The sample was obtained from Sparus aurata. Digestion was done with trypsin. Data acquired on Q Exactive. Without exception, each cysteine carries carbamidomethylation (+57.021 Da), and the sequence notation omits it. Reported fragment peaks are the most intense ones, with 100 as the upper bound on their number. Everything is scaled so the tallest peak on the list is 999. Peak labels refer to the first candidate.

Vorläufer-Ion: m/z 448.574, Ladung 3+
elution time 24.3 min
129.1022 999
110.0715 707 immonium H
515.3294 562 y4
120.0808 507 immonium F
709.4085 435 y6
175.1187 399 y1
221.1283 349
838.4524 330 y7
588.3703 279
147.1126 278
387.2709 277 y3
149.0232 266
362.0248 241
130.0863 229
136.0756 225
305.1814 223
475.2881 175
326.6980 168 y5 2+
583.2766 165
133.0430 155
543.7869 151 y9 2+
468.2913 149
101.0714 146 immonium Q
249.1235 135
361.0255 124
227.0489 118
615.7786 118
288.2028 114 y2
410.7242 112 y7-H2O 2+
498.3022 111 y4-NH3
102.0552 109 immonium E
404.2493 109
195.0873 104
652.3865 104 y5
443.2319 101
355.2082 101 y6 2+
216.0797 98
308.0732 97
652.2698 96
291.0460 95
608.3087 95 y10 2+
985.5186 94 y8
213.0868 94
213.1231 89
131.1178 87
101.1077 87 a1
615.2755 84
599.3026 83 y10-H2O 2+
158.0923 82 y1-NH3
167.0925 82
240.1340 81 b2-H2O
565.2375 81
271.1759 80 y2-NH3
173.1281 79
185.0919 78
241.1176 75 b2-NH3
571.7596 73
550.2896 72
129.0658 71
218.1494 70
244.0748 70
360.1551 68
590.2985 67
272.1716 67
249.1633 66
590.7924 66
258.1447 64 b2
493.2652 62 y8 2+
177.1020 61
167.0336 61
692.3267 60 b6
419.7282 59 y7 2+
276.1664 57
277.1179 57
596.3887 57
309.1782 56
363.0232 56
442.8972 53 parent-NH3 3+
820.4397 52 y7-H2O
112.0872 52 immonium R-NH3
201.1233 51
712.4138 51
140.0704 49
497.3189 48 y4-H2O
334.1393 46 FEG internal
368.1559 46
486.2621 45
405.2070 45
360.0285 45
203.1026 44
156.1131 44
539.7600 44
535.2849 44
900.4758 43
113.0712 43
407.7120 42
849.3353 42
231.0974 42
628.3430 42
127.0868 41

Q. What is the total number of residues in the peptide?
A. Residues: 11.

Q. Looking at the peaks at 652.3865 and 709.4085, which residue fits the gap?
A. The gap equals 57.0220 and corresponds to glycine (G), which has a residue mass of 57.0215.

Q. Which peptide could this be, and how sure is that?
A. KETFEGHQVLR (0.99)

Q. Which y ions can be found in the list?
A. y1, y2, y3, y4, y5, y6, y7, y8, y9 and y10.

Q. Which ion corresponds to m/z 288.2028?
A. Ion: y2. m/z: 288.2028. Corresponds to the last 2 residues (LR), charge 1+.

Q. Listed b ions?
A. b2 and b6.